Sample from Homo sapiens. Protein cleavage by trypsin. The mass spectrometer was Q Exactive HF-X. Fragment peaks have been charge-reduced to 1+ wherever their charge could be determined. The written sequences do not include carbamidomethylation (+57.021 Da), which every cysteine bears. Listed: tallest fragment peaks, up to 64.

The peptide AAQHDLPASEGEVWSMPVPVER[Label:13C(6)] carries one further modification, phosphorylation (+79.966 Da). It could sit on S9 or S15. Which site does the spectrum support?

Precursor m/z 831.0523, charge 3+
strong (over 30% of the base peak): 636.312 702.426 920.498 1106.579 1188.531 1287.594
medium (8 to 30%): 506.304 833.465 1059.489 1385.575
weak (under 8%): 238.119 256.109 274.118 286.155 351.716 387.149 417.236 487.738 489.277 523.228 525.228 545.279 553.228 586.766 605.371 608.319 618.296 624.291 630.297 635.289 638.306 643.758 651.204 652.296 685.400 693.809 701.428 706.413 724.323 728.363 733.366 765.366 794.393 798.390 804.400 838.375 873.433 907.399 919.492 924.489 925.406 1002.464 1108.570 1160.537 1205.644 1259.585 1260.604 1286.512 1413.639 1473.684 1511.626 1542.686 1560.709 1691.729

The modification is placed on S9, which gives AAQHDLPAS[Phospho]EGEVWSMPVPVER[Label:13C(6)]. Agreement with y8 at 920.498, y9 at 1106.579 and b13 at 1385.575 is found for S9 but not for S15.

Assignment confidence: confident
Assignments: {"internal WS-H2O": 256.109, "internal WS": 274.118, "internal VW": 286.155, "y6++": 351.716, "y7++": 417.236, "y4-NH3": 489.277, "y4": 506.304, "b5": 523.228, "y9-NH3++": 545.279, "y5": 605.371, "a6": 608.319, "b6-H2O": 618.296, "b6": 636.312, "b12++": 643.758, "internal PAS[Phospho]EGE": 651.204, "y6-NH3": 685.400, "y6": 702.426, "b7": 733.366, "precursor-H3PO4+++": 798.390, "b8": 804.400, "y7": 833.465, "y8": 920.498, "b10-H3PO4": 1002.464, "b11-H3PO4": 1059.489, "y9": 1106.579, "b12-H3PO4": 1188.531, "y10": 1205.644, "b12": 1286.512, "b13-H3PO4": 1287.594, "b13": 1385.575, "b14-H3PO4": 1473.684, "b15-H3PO4": 1560.709}